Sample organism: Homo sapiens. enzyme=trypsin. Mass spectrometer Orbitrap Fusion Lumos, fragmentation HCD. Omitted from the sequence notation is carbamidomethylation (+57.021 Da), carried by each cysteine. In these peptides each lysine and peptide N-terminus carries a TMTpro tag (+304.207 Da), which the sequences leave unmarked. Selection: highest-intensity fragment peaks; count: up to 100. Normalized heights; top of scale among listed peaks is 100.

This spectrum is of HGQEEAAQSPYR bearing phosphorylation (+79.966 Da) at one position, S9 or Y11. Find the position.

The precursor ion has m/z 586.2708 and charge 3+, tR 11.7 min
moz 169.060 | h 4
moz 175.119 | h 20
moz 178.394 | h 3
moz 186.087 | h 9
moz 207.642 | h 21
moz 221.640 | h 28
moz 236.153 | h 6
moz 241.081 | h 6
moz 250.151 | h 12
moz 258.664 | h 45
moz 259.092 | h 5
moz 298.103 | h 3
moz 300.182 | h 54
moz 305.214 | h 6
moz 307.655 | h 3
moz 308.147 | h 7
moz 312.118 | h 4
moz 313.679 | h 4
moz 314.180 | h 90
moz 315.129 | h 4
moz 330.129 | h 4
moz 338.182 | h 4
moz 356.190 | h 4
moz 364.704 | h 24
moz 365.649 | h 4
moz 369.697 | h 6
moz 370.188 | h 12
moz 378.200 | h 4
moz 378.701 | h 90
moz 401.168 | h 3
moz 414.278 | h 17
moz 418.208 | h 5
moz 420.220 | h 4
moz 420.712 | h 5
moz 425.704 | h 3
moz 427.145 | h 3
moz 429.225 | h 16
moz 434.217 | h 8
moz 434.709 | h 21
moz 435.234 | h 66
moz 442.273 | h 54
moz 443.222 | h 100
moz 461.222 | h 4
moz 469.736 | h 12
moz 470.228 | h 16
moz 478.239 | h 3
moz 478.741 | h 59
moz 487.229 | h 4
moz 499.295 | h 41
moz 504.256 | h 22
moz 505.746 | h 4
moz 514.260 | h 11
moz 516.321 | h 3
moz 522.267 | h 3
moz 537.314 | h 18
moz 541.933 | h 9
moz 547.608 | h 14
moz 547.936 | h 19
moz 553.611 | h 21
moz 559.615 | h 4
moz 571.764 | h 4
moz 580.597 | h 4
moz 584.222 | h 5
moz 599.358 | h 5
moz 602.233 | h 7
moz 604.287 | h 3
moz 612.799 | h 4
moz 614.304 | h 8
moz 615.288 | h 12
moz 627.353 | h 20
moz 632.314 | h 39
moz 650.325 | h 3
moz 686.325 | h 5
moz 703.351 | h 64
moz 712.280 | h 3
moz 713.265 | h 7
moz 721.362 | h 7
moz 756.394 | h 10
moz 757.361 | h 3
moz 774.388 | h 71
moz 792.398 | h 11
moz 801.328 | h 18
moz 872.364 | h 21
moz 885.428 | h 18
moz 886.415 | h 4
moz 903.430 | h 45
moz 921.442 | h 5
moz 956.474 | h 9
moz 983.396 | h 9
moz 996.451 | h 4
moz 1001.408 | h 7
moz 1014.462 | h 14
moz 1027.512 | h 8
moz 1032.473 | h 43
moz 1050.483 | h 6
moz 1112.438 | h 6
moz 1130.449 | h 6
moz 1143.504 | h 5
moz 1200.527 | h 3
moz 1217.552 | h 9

It sits on S9: HGQEEAAQS[Phospho]PYR. Fits S9, not Y11: y2 at 338.182 and y3 at 435.234.

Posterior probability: 99%
Fragment annotation:
b5 2+: 443.22
b3 2+: 314.18
b4 2+: 378.70
y7-H3PO4: 774.39
y3: 435.23
y6-H3PO4: 703.35
b6 2+: 478.74
b1: 442.27
y8-H3PO4: 903.43
y9-H3PO4: 1032.47
b2: 499.30
y5-H3PO4: 632.31
b1 2+: 221.64
y4-H3PO4: 504.26
b5-NH3 2+: 434.71
prec-H3PO4 3+: 553.61
y7: 872.36
b3: 627.35
y1: 175.12
y6: 801.33
a1: 414.28
b6-NH3 2+: 470.23
b2 2+: 250.15
b4-NH3 2+: 370.19
b6-H2O 2+: 469.74
b7 2+: 514.26
b4: 756.39
GQ internal: 186.09
y11-H3PO4: 1217.55
b6: 956.47
y8-H2O: 983.40
b5-H2O 2+: 434.22
b7: 1027.51
y4: 602.23
y5-NH3: 713.27
y8: 1001.41
y9: 1130.45
y9-H2O: 1112.44
EE-H2O internal: 241.08
whole tag: 305.21
b4-H2O 2+: 369.70
y3-NH3: 418.21
y4-H2O: 584.22
EE internal: 259.09
a3: 599.36
b7-NH3 2+: 505.75
y2: 338.18
GQE internal: 315.13
EEA internal: 330.13
EEA-H2O internal: 312.12
y5 2+: 365.65
b9-H3PO4 2+: 612.80
prec-NH3 3+: 580.60
y5-H2O: 712.28
y6 2+: 401.17